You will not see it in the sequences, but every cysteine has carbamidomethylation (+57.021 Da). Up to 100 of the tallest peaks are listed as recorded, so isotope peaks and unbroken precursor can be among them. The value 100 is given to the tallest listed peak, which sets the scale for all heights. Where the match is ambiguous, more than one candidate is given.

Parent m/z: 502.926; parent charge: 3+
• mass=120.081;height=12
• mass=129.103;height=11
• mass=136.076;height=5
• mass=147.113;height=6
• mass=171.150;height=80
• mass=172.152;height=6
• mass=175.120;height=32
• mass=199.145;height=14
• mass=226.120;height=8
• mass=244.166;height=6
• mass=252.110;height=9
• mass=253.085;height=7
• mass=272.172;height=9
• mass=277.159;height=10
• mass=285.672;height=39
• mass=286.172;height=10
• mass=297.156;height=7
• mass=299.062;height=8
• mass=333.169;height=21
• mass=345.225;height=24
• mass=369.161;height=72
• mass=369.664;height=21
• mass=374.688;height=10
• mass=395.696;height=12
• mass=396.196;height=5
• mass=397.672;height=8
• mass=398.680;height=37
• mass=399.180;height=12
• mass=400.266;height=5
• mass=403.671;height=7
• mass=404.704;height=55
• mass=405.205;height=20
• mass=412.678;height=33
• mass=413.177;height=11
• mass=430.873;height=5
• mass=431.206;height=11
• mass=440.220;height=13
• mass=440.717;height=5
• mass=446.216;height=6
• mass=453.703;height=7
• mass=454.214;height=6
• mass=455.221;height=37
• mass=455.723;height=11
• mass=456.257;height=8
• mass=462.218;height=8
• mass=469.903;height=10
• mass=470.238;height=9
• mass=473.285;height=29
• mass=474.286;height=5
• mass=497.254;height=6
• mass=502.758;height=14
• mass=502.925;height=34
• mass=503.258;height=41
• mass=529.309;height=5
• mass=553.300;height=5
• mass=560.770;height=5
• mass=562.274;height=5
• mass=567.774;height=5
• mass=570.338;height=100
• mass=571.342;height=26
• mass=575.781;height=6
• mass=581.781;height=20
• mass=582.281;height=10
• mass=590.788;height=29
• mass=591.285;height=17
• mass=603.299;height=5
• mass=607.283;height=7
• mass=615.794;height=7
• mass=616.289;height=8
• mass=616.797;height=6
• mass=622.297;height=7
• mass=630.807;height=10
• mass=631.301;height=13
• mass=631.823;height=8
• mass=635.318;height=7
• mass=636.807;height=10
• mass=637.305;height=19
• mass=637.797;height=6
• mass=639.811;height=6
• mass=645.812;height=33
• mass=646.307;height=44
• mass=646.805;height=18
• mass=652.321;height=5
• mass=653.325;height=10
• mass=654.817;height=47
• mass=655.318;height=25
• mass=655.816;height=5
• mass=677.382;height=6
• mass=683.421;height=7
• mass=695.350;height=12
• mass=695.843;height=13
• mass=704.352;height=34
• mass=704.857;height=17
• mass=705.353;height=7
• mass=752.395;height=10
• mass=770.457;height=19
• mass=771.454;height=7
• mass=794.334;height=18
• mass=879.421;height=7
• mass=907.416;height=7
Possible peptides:
1) VVQGSLDSLPQAVR with a calcium ion in place of two protons (+37.947 Da); the site is not settled 90%
Taxon: Homo sapiens
Peaks accounted for: 171.150 -> a2, 172.152 -> a2 isotope, 175.120 -> y1, 199.145 -> b2, 226.120 -> PQ internal, 277.159 -> y5-NH3^2, 285.672 -> y5^2, 286.172 -> y5^2 isotope, 297.156 -> PQA internal, 345.225 -> y3, 453.703 -> y8-NH3^2, 456.257 -> y4-NH3, 462.218 -> y8^2, 469.903 -> y13^3, 470.238 -> y13^3 isotope, 473.285 -> y4, 474.286 -> y4 isotope, 497.254 -> precursor-NH3^3, 502.925 -> precursor^3, 503.258 -> precursor^3 isotope, 562.274 -> y10^2, 570.338 -> y5, 571.342 -> y5 isotope, 581.781 -> y11-H2O^2, 582.281 -> y11-H2O^2 isotope, 590.788 -> y11^2, 591.285 -> y11^2 isotope, 645.812 -> y12-H2O^2, 646.307 -> y12-NH3^2, 646.805 -> y12-NH3^2 isotope, 654.817 -> y12^2, 655.318 -> y12^2 isotope, 655.816 -> y12^2 2nd isotope, 683.421 -> y6, 695.350 -> y13-H2O^2, 695.843 -> y13-NH3^2, 704.352 -> y13^2, 704.857 -> y13^2 isotope, 705.353 -> y13^2 2nd isotope, 770.457 -> y7, 771.454 -> y7 isotope

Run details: The sample material stems from Homo sapiens. The protease used was trypsin. Setup: Q Exactive, HCD.